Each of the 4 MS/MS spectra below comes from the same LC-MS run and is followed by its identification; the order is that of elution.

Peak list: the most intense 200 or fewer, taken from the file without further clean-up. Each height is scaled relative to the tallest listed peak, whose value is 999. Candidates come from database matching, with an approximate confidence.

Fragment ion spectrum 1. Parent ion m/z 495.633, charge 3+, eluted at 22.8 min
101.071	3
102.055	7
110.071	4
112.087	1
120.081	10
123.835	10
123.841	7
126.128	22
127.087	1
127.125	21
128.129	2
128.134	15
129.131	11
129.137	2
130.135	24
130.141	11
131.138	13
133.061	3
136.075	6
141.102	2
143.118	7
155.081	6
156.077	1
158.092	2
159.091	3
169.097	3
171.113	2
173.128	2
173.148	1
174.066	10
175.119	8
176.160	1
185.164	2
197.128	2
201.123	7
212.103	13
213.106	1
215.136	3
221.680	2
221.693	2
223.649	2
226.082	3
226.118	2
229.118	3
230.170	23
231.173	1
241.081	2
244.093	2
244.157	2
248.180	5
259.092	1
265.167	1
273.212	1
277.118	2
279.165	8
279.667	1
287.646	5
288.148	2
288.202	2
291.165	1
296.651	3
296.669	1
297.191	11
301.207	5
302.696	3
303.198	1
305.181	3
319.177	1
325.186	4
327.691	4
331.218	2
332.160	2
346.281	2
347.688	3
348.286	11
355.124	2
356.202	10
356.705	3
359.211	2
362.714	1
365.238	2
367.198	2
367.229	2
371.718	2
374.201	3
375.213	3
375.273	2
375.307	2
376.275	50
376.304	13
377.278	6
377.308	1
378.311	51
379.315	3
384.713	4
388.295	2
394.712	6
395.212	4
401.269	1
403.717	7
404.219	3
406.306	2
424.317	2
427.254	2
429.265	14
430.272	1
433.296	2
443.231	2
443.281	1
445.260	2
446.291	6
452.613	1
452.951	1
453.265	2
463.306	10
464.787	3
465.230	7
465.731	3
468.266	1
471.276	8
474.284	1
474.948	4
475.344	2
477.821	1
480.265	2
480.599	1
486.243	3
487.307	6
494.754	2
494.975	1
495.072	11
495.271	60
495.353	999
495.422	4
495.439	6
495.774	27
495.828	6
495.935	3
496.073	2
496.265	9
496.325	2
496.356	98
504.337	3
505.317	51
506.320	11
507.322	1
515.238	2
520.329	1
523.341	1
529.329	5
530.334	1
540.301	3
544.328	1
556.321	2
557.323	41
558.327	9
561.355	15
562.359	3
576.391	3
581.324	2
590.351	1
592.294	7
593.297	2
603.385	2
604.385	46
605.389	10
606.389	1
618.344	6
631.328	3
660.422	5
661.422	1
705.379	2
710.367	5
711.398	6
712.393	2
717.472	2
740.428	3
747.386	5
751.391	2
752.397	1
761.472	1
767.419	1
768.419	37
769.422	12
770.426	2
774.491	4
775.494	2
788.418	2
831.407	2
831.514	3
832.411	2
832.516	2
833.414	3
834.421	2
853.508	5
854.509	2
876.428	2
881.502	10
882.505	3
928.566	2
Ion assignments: 101.071 -> imm(Q) | 102.055 -> imm(E) | 126.128 -> reporter | 127.125 -> reporter | 128.129 -> reporter | 128.134 -> reporter | 129.131 -> reporter | 129.137 -> reporter | 130.135 -> reporter | 130.141 -> reporter | 131.138 -> reporter | 212.103 -> int. PGG | 213.106 -> int. PGG M+1 | 230.170 -> tag ion | 231.173 -> tag ion M+1 | 244.157 -> y(2)-H2O++ | 273.212 -> a(1) | 301.207 -> b(1) | 302.696 -> y(3)++ | 303.198 -> y(3)++ M+1 | 325.186 -> int. PGGI | 376.275 -> y(1) | 377.278 -> y(1) M+1 | 401.269 -> a(2) | 429.265 -> b(2) | 430.272 -> b(2) M+1 | 464.787 -> y(7)++ | 487.307 -> y(2)-H2O | 505.317 -> y(2) | 506.320 -> y(2) M+1 | 507.322 -> y(2) M+2 | 529.329 -> a(3) | 530.334 -> a(3) M+1 | 540.301 -> b(3)-NH3 | 557.323 -> b(3) | 558.327 -> b(3) M+1 | 604.385 -> y(3) | 605.389 -> y(3) M+1 | 606.389 -> y(3) M+2 | 711.398 -> b(5) | 717.472 -> y(4) | 740.428 -> a(6) | 751.391 -> b(6)-NH3 | 752.397 -> b(6)-NH3 M+1 | 768.419 -> b(6) | 769.422 -> b(6) M+1 | 770.426 -> b(6) M+2 | 774.491 -> y(5) | 775.494 -> y(5) M+1 | 831.514 -> y(6) | 832.516 -> y(6) M+1 | 853.508 -> a(7) | 854.509 -> a(7) M+1 | 881.502 -> b(7) | 882.505 -> b(7) M+1 | 928.566 -> y(7)
Leading candidate: [TMT6plex]-AQQPGGIVEK[TMT6plex], probability 99%

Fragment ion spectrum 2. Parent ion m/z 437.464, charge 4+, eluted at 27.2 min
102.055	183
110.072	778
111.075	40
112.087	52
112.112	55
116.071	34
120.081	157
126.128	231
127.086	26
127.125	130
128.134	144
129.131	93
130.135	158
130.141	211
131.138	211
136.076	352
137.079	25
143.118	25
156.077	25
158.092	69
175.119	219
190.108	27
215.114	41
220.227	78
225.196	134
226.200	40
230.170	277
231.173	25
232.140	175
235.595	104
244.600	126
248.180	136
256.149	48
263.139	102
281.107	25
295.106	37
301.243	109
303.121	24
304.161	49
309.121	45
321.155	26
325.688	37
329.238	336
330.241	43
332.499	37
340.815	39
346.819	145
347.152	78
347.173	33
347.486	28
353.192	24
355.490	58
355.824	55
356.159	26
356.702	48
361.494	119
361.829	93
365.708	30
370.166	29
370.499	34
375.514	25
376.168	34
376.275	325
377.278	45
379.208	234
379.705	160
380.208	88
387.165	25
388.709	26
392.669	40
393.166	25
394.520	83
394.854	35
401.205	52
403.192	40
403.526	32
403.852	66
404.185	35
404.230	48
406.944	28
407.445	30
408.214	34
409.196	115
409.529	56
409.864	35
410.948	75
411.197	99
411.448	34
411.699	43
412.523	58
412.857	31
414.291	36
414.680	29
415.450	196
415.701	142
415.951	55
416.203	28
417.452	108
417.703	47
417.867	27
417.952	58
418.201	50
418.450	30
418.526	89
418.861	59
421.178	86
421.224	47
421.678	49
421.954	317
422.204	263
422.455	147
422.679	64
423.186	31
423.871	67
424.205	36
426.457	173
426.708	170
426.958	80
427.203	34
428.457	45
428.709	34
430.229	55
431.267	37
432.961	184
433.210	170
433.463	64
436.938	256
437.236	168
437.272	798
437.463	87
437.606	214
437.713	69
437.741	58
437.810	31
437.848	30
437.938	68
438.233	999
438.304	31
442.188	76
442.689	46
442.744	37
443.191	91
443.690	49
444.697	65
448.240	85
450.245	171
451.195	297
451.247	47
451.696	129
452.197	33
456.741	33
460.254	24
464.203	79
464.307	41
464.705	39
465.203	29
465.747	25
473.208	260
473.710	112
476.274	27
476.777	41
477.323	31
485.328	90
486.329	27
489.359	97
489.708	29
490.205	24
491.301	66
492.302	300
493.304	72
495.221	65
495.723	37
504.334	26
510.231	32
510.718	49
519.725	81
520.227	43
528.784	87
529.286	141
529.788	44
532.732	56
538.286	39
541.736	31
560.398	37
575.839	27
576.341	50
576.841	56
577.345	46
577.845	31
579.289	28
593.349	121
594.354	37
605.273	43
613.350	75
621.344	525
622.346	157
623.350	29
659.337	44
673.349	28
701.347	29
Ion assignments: 102.055 -> imm(E) | 110.072 -> imm(H) | 111.075 -> imm(H) M+1 | 112.087 -> imm(R-NH3) | 120.081 -> imm(F) | 126.128 -> reporter | 127.125 -> reporter | 128.134 -> reporter | 129.131 -> reporter | 130.135 -> reporter | 130.141 -> reporter | 131.138 -> reporter | 136.076 -> imm(Y) | 137.079 -> imm(Y) M+1 | 158.092 -> y(1)-NH3 | 175.119 -> y(1) | 190.108 -> y(3)++ | 215.114 -> y(2)-NH3 | 230.170 -> tag ion | 231.173 -> tag ion M+1 | 232.140 -> y(2) | 301.243 -> a(1) | 309.121 -> y(5)++ | 329.238 -> b(1) | 330.241 -> b(1) M+1 | 376.168 -> y(10)+++ | 379.208 -> y(3) | 379.705 -> b(4)++ | 380.208 -> b(4)++ M+1 | 421.224 -> b(5)-H2O++ | 430.229 -> b(5)++ | 432.961 -> precursor-H2O++++ | 433.210 -> precursor-NH3++++ | 433.463 -> precursor-NH3++++ M+1 | 437.463 -> precursor++++ | 437.713 -> precursor++++ M+1 | 444.697 -> y(8)++ | 450.245 -> y(4) | 451.247 -> y(4) M+1 | 456.741 -> b(6)-H2O++ | 464.307 -> a(2) | 465.747 -> b(6)++ | 492.302 -> b(2) | 493.304 -> b(2) M+1 | 495.221 -> y(9)++ | 495.723 -> y(9)++ M+1 | 593.349 -> a(3) | 594.354 -> a(3) M+1 | 621.344 -> b(3) | 622.346 -> b(3) M+1 | 623.350 -> b(3) M+2
Leading candidate: [TMT6plex]-VYEHTAVTEAFGR with a calcium ion in place of two protons (+37.947 Da); the site is not settled, probability 90%

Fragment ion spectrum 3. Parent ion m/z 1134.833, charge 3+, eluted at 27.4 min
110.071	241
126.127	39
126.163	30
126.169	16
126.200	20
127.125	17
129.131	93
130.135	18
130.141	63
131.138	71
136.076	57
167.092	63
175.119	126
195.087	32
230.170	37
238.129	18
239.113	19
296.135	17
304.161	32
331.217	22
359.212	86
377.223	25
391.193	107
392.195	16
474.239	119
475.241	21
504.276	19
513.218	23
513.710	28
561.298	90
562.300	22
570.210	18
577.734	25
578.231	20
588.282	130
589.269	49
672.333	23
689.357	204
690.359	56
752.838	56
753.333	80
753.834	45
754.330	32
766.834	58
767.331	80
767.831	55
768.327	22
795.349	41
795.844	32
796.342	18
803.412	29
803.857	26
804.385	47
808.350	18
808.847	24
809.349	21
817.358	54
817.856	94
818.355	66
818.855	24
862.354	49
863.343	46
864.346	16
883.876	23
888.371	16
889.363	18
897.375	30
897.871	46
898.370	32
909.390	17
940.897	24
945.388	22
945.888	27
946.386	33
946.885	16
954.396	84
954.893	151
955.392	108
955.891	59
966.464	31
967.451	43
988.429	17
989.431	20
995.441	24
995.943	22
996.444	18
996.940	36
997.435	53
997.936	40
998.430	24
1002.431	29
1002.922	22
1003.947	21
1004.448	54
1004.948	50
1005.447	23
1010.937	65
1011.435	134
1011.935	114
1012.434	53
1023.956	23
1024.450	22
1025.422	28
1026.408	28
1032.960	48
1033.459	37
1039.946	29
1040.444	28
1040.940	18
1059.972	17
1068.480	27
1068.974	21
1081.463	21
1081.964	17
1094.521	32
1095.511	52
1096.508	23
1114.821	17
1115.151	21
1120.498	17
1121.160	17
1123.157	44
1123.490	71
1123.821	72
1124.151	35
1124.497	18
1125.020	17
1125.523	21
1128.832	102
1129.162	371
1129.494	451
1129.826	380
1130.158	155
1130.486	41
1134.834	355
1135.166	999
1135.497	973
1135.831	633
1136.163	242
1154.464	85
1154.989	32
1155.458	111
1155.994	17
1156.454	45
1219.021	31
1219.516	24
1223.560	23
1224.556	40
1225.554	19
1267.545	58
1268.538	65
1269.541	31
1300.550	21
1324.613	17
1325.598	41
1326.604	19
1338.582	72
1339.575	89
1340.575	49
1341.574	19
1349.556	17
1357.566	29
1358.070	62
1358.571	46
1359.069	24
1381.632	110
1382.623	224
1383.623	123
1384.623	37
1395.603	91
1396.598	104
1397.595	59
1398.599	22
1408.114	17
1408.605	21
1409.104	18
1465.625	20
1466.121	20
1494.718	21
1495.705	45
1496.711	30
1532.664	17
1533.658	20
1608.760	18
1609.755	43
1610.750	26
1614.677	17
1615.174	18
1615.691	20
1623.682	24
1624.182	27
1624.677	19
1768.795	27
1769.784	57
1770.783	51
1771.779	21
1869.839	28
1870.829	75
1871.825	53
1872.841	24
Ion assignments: 110.071 -> imm(H) | 126.127 -> reporter | 127.125 -> reporter | 129.131 -> reporter | 130.135 -> reporter | 130.141 -> reporter | 131.138 -> reporter | 136.076 -> imm(Y) | 167.092 -> int. GH-CO | 175.119 -> y(1) | 195.087 -> int. GH | 230.170 -> tag ion | 239.113 -> int. HT | 296.135 -> int. GHT | 304.161 -> y(2) | 331.217 -> a(1) | 359.212 -> b(1) | 391.193 -> y(3) | 392.195 -> y(3) M+1 | 504.276 -> y(4) | 561.298 -> y(5) | 562.300 -> y(5) M+1 | 588.282 -> b(3) | 672.333 -> y(6)-NH3 | 689.357 -> y(6) | 690.359 -> y(6) M+1 | 766.834 -> b(11)++ | 767.331 -> b(11)++ M+1 | 767.831 -> b(11)++ M+2 | 768.327 -> b(11)++ M+3 | 804.385 -> y(7) | 808.350 -> b(12)-H2O++ | 808.847 -> b(12)-NH3++ | 809.349 -> b(12)-NH3++ M+1 | 817.358 -> b(12)++ | 817.856 -> b(12)++ M+1 | 818.355 -> b(12)++ M+2 | 818.855 -> b(12)++ M+3 | 862.354 -> b(5) | 888.371 -> b(13)-H2O++ | 897.375 -> b(13)++ | 897.871 -> b(13)++ M+1 | 898.370 -> b(13)++ M+2 | 945.388 -> b(14)-H2O++ | 945.888 -> b(14)-H2O++ M+1 | 946.386 -> b(14)-H2O++ M+2 | 946.885 -> b(14)-H2O++ M+3 | 954.396 -> b(14)++ | 954.893 -> b(14)++ M+1 | 955.392 -> b(14)++ M+2 | 955.891 -> b(14)++ M+3 | 967.451 -> y(8) | 995.441 -> y(17)-H2O++ | 995.943 -> y(17)-H2O++ M+1 | 996.444 -> y(17)-H2O++ M+2 | 996.940 -> y(17)-H2O++ M+3 | 1002.431 -> b(15)-NH3++ | 1004.448 -> y(17)++ | 1004.948 -> y(17)++ M+1 | 1005.447 -> y(17)++ M+2 | 1010.937 -> b(15)++ | 1011.435 -> b(15)++ M+1 | 1011.935 -> b(15)++ M+2 | 1012.434 -> b(15)++ M+3 | 1023.956 -> y(18)-H2O++ | 1024.450 -> y(18)-H2O++ M+1 | 1025.422 -> b(6) | 1032.960 -> y(18)++ | 1033.459 -> y(18)++ M+1 | 1059.972 -> y(19)-NH3++ | 1068.480 -> y(19)++ | 1068.974 -> y(19)++ M+1 | 1081.463 -> b(17)-NH3++ | 1081.964 -> b(17)-NH3++ M+1 | 1095.511 -> y(9) | 1096.508 -> y(9) M+1 | 1125.020 -> y(20)++ | 1125.523 -> y(20)++ M+1 | 1128.832 -> precursor-H2O+++ | 1129.162 -> precursor-NH3+++ | 1129.494 -> precursor-NH3+++ M+1 | 1129.826 -> precursor-NH3+++ M+2 | 1130.158 -> precursor-NH3+++ M+3 | 1134.834 -> precursor+++ | 1135.166 -> precursor+++ M+1 | 1135.497 -> precursor+++ M+2 | 1135.831 -> precursor+++ M+3 | 1154.464 -> b(7) | 1155.458 -> b(7) M+1 | 1156.454 -> b(7) M+2 | 1224.556 -> y(10) | 1225.554 -> y(10) M+1 | 1267.545 -> b(8) | 1268.538 -> b(8) M+1 | 1269.541 -> b(8) M+2 | 1325.598 -> y(11) | 1326.604 -> y(11) M+1 | 1338.582 -> b(9) | 1339.575 -> b(9) M+1 | 1340.575 -> b(9) M+2 | 1341.574 -> b(9) M+3 | 1357.566 -> b(21)++ | 1358.070 -> b(21)++ M+1 | 1358.571 -> b(21)++ M+2 | 1359.069 -> b(21)++ M+3 | 1382.623 -> y(12) | 1383.623 -> y(12) M+1 | 1384.623 -> y(12) M+2 | 1395.603 -> b(10) | 1396.598 -> b(10) M+1 | 1397.595 -> b(10) M+2 | 1398.599 -> b(10) M+3 | 1408.114 -> y(24)++ | 1408.605 -> y(24)++ M+1 | 1409.104 -> y(24)++ M+2 | 1465.625 -> y(25)++ | 1466.121 -> y(25)++ M+1 | 1495.705 -> y(13) | 1496.711 -> y(13) M+1 | 1532.664 -> b(11) | 1533.658 -> b(11) M+1 | 1609.755 -> y(14) | 1610.750 -> y(14) M+1 | 1614.677 -> b(26)++ | 1615.174 -> b(26)++ M+1 | 1769.784 -> y(15) | 1770.783 -> y(15) M+1 | 1771.779 -> y(15) M+2 | 1870.829 -> y(16) | 1871.825 -> y(16) M+1 | 1872.841 -> y(16) M+2
Leading candidate: [TMT6plex]-ENDC[Carbamidomethyl]NYELAGHTC[Carbamidomethyl]NIGTEQYN[Deamidated]QGLSER, probability 85%; else [TMT6plex]-ENDC[Carbamidomethyl]NYELAGHTC[Carbamidomethyl]NIGTEQ[Deamidated]YNQGLSER, probability 5%

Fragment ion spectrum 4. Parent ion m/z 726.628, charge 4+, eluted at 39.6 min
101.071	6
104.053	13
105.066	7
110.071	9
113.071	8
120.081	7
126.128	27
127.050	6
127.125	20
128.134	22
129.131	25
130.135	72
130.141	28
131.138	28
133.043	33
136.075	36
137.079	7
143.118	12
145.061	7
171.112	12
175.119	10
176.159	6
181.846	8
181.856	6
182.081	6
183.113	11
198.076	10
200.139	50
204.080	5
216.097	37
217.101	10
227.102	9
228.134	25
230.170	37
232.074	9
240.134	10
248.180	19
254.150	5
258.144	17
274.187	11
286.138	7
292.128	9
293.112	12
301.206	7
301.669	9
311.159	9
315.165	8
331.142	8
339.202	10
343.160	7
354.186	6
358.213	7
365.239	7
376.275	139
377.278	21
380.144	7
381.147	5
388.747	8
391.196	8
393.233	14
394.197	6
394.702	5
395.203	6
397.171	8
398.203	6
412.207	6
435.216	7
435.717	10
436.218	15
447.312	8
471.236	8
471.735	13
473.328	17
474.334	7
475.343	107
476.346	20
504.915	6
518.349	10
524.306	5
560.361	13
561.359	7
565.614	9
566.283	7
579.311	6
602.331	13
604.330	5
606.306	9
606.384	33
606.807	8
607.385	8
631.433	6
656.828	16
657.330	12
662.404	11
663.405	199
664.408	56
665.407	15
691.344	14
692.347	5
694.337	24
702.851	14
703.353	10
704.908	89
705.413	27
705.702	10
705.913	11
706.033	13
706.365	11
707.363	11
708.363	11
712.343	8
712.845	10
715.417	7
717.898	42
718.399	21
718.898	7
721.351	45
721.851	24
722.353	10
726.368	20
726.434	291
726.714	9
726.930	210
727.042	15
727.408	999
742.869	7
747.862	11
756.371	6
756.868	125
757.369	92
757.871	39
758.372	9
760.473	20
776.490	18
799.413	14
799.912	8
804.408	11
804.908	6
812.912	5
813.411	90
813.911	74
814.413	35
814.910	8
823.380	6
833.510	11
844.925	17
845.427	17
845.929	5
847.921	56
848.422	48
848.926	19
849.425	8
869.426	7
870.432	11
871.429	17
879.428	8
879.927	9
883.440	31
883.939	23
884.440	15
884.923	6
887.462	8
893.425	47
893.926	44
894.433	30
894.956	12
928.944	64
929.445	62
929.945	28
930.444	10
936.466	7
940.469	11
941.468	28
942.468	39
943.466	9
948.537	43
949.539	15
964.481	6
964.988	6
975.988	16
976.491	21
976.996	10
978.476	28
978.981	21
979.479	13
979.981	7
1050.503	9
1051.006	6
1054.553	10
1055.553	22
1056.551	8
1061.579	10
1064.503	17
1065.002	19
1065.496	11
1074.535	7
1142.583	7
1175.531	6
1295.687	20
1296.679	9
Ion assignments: 101.071 -> imm(Q) | 104.053 -> imm(M) | 110.071 -> imm(H) | 126.128 -> reporter | 127.125 -> reporter | 128.134 -> reporter | 129.131 -> reporter | 130.135 -> reporter | 130.141 -> reporter | 131.138 -> reporter | 133.043 -> imm(C(cam)) | 143.118 -> int. AV-CO | 171.112 -> int. AV | 204.080 -> int. C[Carbamidomethyl]A-CO | 228.134 -> int. GIG | 230.170 -> tag ion | 232.074 -> int. C[Carbamidomethyl]A | 286.138 -> int. AVN[Deamidated] | 301.206 -> b(1) | 331.142 -> int. C[Carbamidomethyl]AV | 343.160 -> int. AVN[Deamidated]G | 376.275 -> y(1) | 377.278 -> y(1) M+1 | 388.747 -> y(5)++ | 475.343 -> y(2) | 476.346 -> y(2) M+1 | 524.306 -> y(8)++ | 602.331 -> b(4) | 606.306 -> b(9)++ | 606.384 -> y(3) | 606.807 -> b(9)++ M+1 | 607.385 -> y(3) M+1 | 656.828 -> b(10)++ | 657.330 -> b(10)++ M+1 | 663.405 -> y(4) | 664.408 -> y(4) M+1 | 665.407 -> y(4) M+2 | 712.343 -> b(11)-H2O++ | 712.845 -> b(11)-H2O++ M+1 | 715.417 -> b(5) | 721.351 -> b(11)++ | 721.851 -> b(11)++ M+1 | 722.353 -> b(11)++ M+2 | 747.862 -> b(12)-H2O++ | 756.868 -> b(12)++ | 757.369 -> b(12)++ M+1 | 757.871 -> b(12)++ M+2 | 758.372 -> b(12)++ M+3 | 776.490 -> y(5) | 804.408 -> b(13)-H2O++ | 804.908 -> b(13)-H2O++ M+1 | 813.411 -> b(13)++ | 813.911 -> b(13)++ M+1 | 814.413 -> b(13)++ M+2 | 814.910 -> b(13)++ M+3 | 833.510 -> y(6) | 893.425 -> b(14)++ | 893.926 -> b(14)++ M+1 | 894.433 -> b(14)++ M+2 | 928.944 -> b(15)++ | 929.445 -> b(15)++ M+1 | 929.945 -> b(15)++ M+2 | 930.444 -> b(15)++ M+3 | 948.537 -> y(7) | 949.539 -> y(7) M+1 | 978.476 -> b(16)++ | 978.981 -> b(16)++ M+1 | 979.479 -> b(16)++ M+2 | 979.981 -> b(16)++ M+3 | 1064.503 -> b(18)++ | 1065.002 -> b(18)++ M+1 | 1065.496 -> b(18)++ M+2 | 1074.535 -> b(8) | 1142.583 -> y(19)-H2O++
Leading candidate: [TMT6plex]-ATEAIQC[Carbamidomethyl]AHTEAIC[Carbamidomethyl]AVN[Deamidated]GIGMVK[TMT6plex], probability 90%

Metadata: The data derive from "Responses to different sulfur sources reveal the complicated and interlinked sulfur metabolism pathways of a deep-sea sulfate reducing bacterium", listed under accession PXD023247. Organism: Oceanidesulfovibrio marinus. Conditions of this sample: run type: fraction series; strain: CS1; material: cells. Peptides were generated by digestion with trypsin. Mass spectrometer Q Exactive Plus, fragmentation HCD.